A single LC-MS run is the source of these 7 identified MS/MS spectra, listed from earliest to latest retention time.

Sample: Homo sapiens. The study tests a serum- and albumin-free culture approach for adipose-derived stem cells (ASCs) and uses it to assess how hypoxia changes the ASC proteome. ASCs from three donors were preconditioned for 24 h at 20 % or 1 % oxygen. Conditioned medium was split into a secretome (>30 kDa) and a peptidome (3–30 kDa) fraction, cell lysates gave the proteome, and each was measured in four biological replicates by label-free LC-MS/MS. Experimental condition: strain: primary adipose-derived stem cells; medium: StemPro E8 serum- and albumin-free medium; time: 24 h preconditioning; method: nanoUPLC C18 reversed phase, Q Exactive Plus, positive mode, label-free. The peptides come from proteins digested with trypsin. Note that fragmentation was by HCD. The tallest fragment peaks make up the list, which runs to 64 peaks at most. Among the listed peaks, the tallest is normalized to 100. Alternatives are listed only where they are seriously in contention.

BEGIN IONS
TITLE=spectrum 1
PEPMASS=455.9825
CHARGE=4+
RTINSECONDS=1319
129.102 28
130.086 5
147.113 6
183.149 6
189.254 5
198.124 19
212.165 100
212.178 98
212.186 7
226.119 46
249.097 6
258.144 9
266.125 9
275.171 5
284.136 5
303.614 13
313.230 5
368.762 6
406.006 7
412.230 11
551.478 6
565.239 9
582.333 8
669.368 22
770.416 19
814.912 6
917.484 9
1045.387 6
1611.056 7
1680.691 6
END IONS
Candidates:
* LPQPSDQHFTSAVHQK as its M+1 isotope, 0.90
Order taken from the database: L1-H8, A12-V13
Interpreted peaks:
* 129.102 = y_1-H2O
* 130.086 = y_1-NH3
* 147.113 = y_1
* 183.149 = a_2
* 258.144 = y_2-NH3
* 275.171 = y_2
* 412.230 = y_3
* 565.239 = int PSDQH
* 582.333 = y_5
* 669.368 = y_6
* 770.416 = y_7
* 917.484 = y_8

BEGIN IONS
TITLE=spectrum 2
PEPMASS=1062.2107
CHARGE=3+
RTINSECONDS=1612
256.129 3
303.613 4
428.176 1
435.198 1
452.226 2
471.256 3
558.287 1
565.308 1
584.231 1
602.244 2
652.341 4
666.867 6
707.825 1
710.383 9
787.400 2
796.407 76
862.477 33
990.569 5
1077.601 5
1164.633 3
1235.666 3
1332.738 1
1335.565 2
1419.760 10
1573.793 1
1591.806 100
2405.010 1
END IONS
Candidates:
* PGVDYTITVYAVTGRGDSPASSKPISINYR, 0.90
Order taken from the database: P1-R15, G16-D17, P24-I25, N28-R30
Interpreted peaks:
* 256.129 = int SPA
* 435.198 = y_3-NH3
* 452.226 = y_3
* 471.256 = int PASSK
* 565.308 = y_4
* 652.341 = y_5
* 666.867 = y_12(2+)
* 710.383 = y_13(2+)
* 787.400 = y_15-H2O(2+)
* 796.407 = y_15(2+)
* 862.477 = y_7
* 990.569 = y_8
* 1077.601 = y_9
* 1164.633 = y_10
* 1235.666 = y_11
* 1419.760 = y_13
* 1573.793 = y_15-H2O
* 1591.806 = y_15

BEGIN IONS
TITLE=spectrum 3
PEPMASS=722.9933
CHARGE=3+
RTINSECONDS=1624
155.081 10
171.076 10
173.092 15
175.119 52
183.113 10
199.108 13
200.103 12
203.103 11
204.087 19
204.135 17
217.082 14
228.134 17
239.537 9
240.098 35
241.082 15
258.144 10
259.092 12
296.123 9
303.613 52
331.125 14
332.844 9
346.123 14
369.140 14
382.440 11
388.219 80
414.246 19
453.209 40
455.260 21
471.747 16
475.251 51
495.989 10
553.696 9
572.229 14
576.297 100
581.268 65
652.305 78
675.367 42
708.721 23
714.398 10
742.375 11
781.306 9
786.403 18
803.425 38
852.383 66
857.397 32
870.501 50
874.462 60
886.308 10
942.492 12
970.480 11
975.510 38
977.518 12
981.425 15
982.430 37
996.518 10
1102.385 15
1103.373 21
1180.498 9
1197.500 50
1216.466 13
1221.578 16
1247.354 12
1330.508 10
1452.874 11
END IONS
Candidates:
* QQEGEASSQDMTAQVTSPSGK as its M+1 isotope, 0.90
Order taken from the database: Q1-E5, A6-Q9, D10-M11, P18-S19, G20-K21
Interpreted peaks:
* 204.135 = y_2
* 240.098 = b_2-NH3
* 331.125 = int SQD
* 369.140 = b_3-NH3
* 388.219 = y_4
* 475.251 = y_5
* 572.229 = b_5
* 576.297 = y_6
* 675.367 = y_7
* 786.403 = y_8-NH3
* 803.425 = y_8
* 874.462 = y_9
* 975.510 = y_10
* 1221.578 = y_12

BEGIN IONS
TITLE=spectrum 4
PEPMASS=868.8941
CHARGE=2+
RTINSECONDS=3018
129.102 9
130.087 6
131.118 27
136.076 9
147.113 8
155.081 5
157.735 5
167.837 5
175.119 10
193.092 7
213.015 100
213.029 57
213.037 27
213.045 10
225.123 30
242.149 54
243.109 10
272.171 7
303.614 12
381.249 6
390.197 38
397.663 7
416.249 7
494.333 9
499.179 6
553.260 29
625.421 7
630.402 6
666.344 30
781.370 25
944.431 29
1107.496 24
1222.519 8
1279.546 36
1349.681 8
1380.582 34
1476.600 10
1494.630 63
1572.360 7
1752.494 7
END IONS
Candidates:
* IQNTGDYYDLYGGEK as its M+1 isotope, 0.90
Order taken from the database: I1-Q2, G12-E14
Interpreted peaks:
* 129.102 = y_1-H2O
* 130.087 = y_1-NH3
* 136.076 = Imm-Y
* 147.113 = y_1
* 225.123 = b_2-NH3
* 242.149 = b_2
* 243.109 = int QN
* 390.197 = y_4
* 499.179 = int GDYY
* 553.260 = y_5
* 666.344 = y_6
* 781.370 = y_7
* 944.431 = y_8
* 1107.496 = y_9
* 1222.519 = y_10
* 1279.546 = y_11
* 1380.582 = y_12
* 1494.630 = y_13

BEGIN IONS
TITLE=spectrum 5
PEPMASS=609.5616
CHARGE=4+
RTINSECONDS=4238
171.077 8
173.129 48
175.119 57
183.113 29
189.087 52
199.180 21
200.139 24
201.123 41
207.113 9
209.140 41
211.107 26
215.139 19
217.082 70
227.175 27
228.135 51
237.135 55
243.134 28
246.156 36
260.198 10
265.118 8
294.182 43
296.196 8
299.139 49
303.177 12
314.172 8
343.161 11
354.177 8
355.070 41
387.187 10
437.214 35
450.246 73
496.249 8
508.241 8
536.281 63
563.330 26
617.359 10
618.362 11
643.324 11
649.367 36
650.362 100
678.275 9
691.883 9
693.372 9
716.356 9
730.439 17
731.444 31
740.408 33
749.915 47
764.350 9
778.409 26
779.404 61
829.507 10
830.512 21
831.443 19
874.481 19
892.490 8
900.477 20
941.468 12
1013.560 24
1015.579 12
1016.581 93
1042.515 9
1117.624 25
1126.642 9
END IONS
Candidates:
* HVAEVLEYTKDEQLESLFQR as its M+1 isotope, 0.90
Order taken from the database: H1-V2, A3-E4, K10-D11, E12-Q13
Interpreted peaks:
* 175.119 = y_1
* 209.140 = a_2
* 237.135 = b_2
* 303.177 = y_2
* 437.214 = b_4
* 450.246 = y_3
* 508.241 = int YTKD
* 536.281 = b_5
* 563.330 = y_4
* 643.324 = b_11(2+)
* 649.367 = b_6
* 650.362 = y_5
* 778.409 = b_7
* 779.404 = y_6
* 874.481 = y_7-H2O
* 892.490 = y_7
* 941.468 = b_8
* 1042.515 = b_9

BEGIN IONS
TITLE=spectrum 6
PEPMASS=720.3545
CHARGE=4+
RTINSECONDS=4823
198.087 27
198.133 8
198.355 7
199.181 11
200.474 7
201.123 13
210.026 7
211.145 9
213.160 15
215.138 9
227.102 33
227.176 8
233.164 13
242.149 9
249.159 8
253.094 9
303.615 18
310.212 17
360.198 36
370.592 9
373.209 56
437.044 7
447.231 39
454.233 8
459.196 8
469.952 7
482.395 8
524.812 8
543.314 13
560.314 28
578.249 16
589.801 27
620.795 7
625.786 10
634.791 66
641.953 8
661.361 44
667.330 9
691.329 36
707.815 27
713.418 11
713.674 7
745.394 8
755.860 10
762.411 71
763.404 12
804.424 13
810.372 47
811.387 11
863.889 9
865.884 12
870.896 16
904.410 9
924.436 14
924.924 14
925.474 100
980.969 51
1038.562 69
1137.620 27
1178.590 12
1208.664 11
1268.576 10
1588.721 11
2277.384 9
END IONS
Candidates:
* HDDKLSEDSGALIQC[+57.0215]AVLYTTISGQR as its M+1 isotope, 0.90
Order taken from the database: H1-D2, D3-A11, Q14-C15, G24-R26
Interpreted peaks:
* 199.181 = int LI-CO
* 201.123 = int LS
* 213.160 = int VL
* 215.138 = int TI
* 227.176 = int LI
* 242.149 = int IQ
* 253.094 = b_2
* 360.198 = y_3
* 447.231 = y_4
* 454.233 = y_8-H2O(2+)
* 560.314 = y_5
* 578.249 = b_11(2+)
* 625.786 = b_12-H2O(2+)
* 634.791 = b_12(2+)
* 661.361 = y_6
* 691.329 = b_13(2+)
* 762.411 = y_7
* 870.896 = b_16(2+)
* 925.474 = y_8
* 1038.562 = y_9
* 1137.620 = y_10
* 1208.664 = y_11
* 1268.576 = b_12

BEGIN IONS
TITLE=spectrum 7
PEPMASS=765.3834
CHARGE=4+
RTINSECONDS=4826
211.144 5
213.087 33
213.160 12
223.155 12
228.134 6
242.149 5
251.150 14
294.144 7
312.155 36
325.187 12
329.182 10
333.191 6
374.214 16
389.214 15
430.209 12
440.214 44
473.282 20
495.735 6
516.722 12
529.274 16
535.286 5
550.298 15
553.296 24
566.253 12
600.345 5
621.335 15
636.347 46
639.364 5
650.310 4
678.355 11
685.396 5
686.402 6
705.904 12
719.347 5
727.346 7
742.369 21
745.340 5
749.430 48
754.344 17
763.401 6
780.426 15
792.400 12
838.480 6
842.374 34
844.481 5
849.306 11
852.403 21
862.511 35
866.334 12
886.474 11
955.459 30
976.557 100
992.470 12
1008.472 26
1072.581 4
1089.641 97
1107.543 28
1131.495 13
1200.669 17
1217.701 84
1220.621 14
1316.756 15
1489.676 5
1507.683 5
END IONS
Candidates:
* [+43.0058]-KFFYSDQNVDSRDPVQLNLLYVQAR, 0.90
Order taken from the database: K1-P14, Q23-R25
Interpreted peaks:
* 213.087 = int DP
* 228.134 = int VQ
* 242.149 = int QL
* 312.155 = int DPV
* 325.187 = int PVQ
* 374.214 = y_3
* 440.214 = int DPVQ
* 473.282 = y_4
* 636.347 = y_5
* 749.430 = y_6
* 862.511 = y_7
* 976.557 = y_8
* 1089.641 = y_9
* 1200.669 = y_10-NH3
* 1217.701 = y_10
* 1316.756 = y_11